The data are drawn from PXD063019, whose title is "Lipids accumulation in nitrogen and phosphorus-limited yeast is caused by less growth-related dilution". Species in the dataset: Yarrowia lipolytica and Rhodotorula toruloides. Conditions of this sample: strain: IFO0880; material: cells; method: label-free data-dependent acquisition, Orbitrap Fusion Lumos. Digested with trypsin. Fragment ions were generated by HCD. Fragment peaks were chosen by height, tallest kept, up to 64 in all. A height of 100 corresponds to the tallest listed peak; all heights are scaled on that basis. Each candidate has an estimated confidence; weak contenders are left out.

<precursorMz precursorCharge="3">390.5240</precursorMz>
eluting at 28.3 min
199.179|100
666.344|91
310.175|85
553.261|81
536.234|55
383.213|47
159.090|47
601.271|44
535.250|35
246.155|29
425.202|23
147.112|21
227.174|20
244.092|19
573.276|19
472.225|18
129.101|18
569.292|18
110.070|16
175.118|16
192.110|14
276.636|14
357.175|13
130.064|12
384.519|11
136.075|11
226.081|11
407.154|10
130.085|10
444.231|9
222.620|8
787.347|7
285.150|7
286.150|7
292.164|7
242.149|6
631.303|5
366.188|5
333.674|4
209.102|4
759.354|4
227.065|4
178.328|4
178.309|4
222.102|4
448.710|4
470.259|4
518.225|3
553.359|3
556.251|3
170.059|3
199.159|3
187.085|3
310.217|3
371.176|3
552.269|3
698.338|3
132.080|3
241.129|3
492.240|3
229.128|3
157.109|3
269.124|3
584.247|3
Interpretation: REWEWHAR - 0.99
Modified residues: none | Formula: C53H72N18O13 | Calculated mass: 1168.5526 Da | Precursor error: -2.1 ppm | Bond coverage: 6 of 7 | Observed mass: 1168.550 Da
Matched peaks: 110.07 -> imm H; 157.11 -> y1-H2O; 159.09 -> imm W; 175.12 -> y1; 192.11 -> y3^2+; 229.13 -> y2-NH3; 246.16 -> y2; 269.12 -> b2-NH3; 276.64 -> y4-NH3^2+; 285.15 -> y4^2+; 286.15 -> b2; 366.19 -> y3-NH3; 383.21 -> y3; 384.52 -> precursor-H2O^3+; 444.23 -> a3; 472.23 -> b3; 552.27 -> y4-NH3; 569.29 -> y4; 573.28 -> a4; 584.25 -> b4-NH3; 601.27 -> b4; 698.34 -> y5; 759.35 -> a5; 787.35 -> b5